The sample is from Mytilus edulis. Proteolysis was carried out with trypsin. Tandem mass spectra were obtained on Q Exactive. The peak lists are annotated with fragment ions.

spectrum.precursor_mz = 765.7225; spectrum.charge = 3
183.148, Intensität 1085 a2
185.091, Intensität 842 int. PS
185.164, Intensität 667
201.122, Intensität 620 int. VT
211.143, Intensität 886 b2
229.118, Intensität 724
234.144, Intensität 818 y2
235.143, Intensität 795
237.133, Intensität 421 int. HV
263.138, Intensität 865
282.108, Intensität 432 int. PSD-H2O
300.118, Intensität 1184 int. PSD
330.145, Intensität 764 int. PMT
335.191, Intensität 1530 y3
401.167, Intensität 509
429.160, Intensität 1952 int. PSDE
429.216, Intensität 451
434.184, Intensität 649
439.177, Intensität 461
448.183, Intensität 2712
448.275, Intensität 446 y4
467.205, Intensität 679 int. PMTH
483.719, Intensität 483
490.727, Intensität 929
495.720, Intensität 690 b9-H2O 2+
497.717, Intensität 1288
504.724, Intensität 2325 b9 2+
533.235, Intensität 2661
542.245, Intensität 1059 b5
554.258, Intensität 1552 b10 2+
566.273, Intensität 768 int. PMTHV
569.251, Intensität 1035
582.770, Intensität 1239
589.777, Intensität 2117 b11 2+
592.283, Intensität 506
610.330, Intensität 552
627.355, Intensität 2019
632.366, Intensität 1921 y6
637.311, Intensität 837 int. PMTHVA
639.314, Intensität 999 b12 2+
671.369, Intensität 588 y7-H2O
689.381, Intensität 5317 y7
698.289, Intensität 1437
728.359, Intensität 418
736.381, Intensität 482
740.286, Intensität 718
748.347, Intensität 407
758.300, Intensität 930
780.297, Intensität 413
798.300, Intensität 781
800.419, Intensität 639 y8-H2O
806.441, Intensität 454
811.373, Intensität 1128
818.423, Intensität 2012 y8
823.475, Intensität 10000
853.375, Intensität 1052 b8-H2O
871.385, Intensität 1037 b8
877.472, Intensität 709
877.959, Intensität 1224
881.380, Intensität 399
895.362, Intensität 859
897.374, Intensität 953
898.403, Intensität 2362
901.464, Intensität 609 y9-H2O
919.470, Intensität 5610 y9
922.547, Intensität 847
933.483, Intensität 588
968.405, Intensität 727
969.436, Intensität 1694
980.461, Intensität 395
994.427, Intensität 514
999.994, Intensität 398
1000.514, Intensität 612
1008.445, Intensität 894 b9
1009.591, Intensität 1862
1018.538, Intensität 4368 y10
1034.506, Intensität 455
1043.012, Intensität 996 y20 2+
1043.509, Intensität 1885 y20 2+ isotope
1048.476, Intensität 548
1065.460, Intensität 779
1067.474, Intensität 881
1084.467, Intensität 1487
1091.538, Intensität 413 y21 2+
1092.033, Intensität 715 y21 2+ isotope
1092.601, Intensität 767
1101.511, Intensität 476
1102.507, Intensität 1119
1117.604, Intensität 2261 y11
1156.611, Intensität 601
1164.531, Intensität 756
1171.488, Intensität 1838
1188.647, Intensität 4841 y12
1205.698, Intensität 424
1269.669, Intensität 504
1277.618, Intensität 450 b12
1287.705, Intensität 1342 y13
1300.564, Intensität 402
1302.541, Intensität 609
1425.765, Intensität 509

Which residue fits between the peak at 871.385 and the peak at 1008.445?
The gap equals 137.060 and corresponds to histidine (H), which has a residue mass of 137.059.

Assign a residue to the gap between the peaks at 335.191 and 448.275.
Difference 113.084, in line with leucine or isoleucine (L/I) (residue mass 113.084).

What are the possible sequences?
LPSDEPMTHVAVVTEGPSLTSK
Posterior probability: 99%
Lower-ranked matches: nothing close

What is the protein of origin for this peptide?
QCR2 (MEDL_49481, A0A8S3U2W9), residues 258 to 279 (shared; other genes: 1).

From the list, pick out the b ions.
b2, b5, b8, b9, b10, b11 and b12.